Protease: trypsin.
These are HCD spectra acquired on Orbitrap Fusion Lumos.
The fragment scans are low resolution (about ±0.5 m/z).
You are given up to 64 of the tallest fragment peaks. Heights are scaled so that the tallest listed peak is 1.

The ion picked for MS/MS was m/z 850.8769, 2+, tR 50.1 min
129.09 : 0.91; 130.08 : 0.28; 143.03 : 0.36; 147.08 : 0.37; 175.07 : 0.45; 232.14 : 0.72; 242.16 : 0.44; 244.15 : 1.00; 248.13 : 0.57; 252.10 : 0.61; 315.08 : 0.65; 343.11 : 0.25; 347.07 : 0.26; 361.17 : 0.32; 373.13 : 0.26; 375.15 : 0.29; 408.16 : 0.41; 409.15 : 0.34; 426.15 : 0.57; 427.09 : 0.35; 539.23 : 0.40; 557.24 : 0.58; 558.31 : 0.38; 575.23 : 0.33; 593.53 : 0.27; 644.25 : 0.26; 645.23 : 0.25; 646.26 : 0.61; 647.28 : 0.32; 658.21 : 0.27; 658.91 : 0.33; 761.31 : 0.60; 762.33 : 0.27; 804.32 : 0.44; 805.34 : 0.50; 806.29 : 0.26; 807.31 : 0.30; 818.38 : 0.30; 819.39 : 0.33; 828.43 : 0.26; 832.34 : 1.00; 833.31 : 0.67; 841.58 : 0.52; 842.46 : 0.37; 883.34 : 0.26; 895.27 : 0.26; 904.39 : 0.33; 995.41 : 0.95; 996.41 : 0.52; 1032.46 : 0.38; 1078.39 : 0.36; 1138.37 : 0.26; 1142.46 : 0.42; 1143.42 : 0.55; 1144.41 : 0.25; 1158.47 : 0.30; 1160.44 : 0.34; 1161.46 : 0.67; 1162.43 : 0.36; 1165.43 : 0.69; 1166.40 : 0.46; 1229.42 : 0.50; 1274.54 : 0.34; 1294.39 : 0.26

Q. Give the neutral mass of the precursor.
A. 1699.739 Da; that is (m/z − 1.00728) times 2.

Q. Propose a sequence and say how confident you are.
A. AGDVESM[Oxidation]YADASLAER
Estimated confidence: 99%

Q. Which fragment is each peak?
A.
mz,ion
175.07,y(1)
375.15,y(3)
575.23,y(5)
646.26,y(6)
761.31,y(7)
832.34,y(8)
995.41,y(9)
1142.46,y(10)
1229.42,y(11)
129.09,b(2)
244.15,b(3)
343.11,b(4)
841.58,parent-H2O^2
647.28,y(6) M+1
762.33,y(7) M+1
833.31,y(8) M+1
996.41,y(9) M+1

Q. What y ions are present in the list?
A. y1, y3, y5, y6, y7, y8, y9, y10 and y11.

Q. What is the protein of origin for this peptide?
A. UDP-glucose 4-epimerase (A0A913YL83), residues 297 to 312.